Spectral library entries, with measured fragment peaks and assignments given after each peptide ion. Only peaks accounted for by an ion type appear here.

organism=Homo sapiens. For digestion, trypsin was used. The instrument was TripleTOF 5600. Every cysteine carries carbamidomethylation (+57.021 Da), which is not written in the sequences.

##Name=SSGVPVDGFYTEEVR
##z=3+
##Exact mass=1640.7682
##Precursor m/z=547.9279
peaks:
120.080[375] [immonium F] 136.076[516] [immonium Y] 175.118[205] [y1] 214.082[171] [b3-H2O]
232.091[205] [b3] 274.189[479] [y2] 303.164[345] [a4] 331.157[239] [b4]
403.226[274] [y3] 532.277[450] [y4] 633.321[966] [y5] 656.313[342] [y11++]
796.397[999] [y6] 1115.497[240] [y9]
P(correct): 99%